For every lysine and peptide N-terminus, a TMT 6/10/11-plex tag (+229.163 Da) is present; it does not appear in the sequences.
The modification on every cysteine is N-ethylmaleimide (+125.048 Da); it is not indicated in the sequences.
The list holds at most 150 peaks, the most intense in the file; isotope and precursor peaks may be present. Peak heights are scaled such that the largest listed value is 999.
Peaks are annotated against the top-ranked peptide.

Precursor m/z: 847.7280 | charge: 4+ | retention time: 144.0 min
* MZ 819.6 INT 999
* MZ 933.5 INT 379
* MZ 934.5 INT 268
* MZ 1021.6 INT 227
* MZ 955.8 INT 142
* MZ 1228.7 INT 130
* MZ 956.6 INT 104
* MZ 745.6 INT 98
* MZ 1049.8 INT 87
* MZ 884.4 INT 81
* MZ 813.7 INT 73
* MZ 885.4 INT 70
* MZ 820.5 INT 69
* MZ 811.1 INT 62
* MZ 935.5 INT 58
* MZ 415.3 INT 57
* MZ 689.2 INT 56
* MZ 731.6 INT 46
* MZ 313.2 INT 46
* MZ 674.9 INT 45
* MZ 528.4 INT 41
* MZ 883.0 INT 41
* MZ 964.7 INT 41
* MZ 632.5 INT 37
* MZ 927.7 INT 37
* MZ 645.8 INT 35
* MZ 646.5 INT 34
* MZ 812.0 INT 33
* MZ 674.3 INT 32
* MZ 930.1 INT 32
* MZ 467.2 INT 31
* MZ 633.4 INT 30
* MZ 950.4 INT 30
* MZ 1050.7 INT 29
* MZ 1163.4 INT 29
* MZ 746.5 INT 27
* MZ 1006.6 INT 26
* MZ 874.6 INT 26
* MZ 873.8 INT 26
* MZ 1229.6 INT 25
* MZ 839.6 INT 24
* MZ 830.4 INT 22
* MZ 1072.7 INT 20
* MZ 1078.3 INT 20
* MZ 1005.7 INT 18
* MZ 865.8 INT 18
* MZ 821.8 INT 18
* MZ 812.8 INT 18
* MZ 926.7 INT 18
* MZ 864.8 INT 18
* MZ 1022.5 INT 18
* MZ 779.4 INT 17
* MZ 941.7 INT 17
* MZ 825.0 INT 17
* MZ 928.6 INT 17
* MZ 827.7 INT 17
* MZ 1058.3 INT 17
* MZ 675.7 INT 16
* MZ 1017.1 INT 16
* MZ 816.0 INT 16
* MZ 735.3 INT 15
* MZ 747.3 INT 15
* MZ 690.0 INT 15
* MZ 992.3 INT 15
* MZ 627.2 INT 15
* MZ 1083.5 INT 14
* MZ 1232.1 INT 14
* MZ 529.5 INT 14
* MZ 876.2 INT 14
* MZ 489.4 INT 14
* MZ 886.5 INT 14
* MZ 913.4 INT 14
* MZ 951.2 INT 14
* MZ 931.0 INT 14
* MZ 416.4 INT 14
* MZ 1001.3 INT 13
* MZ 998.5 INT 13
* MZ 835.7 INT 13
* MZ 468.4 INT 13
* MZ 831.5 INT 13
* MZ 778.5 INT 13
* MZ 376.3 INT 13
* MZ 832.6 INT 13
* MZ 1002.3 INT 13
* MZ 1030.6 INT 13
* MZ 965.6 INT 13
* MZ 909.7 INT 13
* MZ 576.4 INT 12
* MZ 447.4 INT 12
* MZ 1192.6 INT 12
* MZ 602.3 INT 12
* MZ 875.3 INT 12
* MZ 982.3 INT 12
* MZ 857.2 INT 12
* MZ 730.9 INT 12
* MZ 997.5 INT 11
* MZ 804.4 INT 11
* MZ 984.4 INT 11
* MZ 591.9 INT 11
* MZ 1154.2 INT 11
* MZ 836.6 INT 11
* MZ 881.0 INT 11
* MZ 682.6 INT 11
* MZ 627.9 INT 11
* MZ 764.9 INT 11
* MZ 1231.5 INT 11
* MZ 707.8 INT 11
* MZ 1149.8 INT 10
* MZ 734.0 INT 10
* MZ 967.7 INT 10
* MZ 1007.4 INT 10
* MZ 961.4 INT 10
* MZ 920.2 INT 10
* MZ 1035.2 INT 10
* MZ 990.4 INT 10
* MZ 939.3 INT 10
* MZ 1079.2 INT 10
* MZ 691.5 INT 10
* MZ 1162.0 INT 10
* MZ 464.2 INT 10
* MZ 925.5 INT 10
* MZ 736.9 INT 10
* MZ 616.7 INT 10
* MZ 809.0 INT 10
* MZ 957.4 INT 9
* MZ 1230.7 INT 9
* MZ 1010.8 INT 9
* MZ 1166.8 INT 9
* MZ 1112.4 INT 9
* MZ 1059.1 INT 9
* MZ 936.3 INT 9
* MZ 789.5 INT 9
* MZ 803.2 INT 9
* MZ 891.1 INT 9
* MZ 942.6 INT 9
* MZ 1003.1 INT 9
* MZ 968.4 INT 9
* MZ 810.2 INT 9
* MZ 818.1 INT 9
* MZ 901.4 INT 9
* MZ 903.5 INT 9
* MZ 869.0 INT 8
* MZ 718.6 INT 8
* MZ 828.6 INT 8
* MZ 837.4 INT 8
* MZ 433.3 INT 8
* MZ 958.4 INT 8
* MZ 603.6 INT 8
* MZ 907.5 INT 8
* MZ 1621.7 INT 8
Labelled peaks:
933.5,y9
467.2,y9^2
674.3,y11^2 +GK
1006.6,y17^2
813.7,y21^3
1021.6,b9
745.6,b13^2
811.1,b14^2 +M
839.6,b15^2 +G
883.0,b16^2 +S
964.7,b17^2 +Y
1049.8,b19^2 +LG
1228.7,b20^2 +K
830.4,b15-H2O^2
955.8,b17-H2O^2
819.6,y8-NH3 or b20^3
884.4,y15^2 or y23^3
934.5,y9 13C
1022.5,b9 13C
Assignment: SPLGGPDPAELLLMGSYLGKPGPPEPALR
Confidence: firm
Formula: C149[13C]8H253N35[15N]2O43S; Calculated monoisotopic mass: 3386.8678 Da; Matched intensity: 55%; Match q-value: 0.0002; Protein match: Nuclear envelope pore membrane protein POM 121 (Pom121, Q8K3Z9); Residues: 116-144; Neutral mass: 3386.883 Da

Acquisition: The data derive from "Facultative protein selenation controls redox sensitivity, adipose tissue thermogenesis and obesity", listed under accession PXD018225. Taxonomy: Mus musculus. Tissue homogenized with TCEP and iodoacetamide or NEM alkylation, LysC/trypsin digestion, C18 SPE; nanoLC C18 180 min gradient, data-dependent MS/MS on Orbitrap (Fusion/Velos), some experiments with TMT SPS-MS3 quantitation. Peptides were generated by digestion with trypsin. MS instrument: LTQ Orbitrap Velos | fragmentation: CID. Fragments were measured at unit resolution, so match them within 0.5 m/z.